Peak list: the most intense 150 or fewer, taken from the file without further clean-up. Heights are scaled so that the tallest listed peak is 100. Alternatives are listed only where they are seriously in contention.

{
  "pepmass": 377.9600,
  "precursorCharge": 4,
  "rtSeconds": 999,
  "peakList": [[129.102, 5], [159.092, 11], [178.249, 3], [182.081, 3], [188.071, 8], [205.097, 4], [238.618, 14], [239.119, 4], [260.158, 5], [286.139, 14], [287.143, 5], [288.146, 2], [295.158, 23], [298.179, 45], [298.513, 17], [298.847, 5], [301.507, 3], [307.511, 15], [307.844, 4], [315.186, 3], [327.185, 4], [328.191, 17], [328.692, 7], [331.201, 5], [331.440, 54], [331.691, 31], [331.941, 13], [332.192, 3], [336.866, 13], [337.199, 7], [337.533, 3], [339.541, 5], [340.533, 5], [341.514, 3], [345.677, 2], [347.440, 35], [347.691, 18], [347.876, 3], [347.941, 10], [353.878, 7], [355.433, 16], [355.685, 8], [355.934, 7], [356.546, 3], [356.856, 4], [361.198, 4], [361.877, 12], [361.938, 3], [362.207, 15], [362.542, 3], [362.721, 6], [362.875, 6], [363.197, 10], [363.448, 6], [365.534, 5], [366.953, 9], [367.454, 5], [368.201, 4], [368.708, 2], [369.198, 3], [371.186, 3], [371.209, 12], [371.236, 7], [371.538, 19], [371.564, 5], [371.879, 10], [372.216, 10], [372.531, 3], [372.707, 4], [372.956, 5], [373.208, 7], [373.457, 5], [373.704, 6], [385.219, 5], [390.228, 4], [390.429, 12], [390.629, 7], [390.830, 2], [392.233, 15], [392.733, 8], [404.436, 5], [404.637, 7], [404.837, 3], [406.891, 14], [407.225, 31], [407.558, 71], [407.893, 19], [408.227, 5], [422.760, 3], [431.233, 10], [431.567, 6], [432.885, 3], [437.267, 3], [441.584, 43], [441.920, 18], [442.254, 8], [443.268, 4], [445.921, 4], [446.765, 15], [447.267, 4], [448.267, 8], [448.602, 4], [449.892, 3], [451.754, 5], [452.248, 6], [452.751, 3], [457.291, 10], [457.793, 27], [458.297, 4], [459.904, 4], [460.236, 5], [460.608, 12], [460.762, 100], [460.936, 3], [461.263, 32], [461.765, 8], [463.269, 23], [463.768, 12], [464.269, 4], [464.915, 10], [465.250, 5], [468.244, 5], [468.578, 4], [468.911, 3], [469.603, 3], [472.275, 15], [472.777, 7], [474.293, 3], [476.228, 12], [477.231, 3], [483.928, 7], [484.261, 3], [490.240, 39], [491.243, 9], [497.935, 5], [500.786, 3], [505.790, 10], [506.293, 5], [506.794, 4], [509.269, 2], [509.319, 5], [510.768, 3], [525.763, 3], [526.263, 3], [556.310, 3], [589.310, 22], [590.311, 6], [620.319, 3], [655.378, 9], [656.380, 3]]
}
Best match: RITARGQHVERW
Assignment confidence: secure, 99%
Elemental formula: C65H105N25O17
Intensity explained: 23%
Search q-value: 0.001
Neutral mass: 1507.811 Da
Labelled peaks: 460.762 (b8^2), 490.240 (y3), 461.263 (b8^2 13C), 295.158 (y4^2), 589.310 (y4), 307.511 (b8^3), 392.233 (b7^2), 159.092 (imm(W)), 491.243 (y3 13C), 392.733 (b7^2 13C), 461.765 (b8^2 13C2), 371.236 (b3), 590.311 (y4 13C), 452.248 (b8-NH3^2), 373.704 (prec-NH3^4), 385.219 (int(VER)), 451.754 (b8-H2O^2), 340.533 (b9^3), 307.844 (b8^3 13C), 205.097 (y1), 361.198 (y2), 526.263 (y8-NH3^2 13C), 620.319 (y10^2), 452.751 (b8-NH3^2 13C), 525.763 (y8-NH3^2)

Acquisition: Sample from Chlamydomonas reinhardtii. Recorded for this sample: run type: fraction series; strain: UTEX 90; material: whole-cell native extract; treatment: DSSO crosslinking (0.5 mM, 1 hour); extract: size exclusion chromatography fraction of native extract; fraction: SEC fraction 14. Proteins were digested with chymotrypsin. Spectra were recorded on Orbitrap Fusion Lumos using CID fragmentation.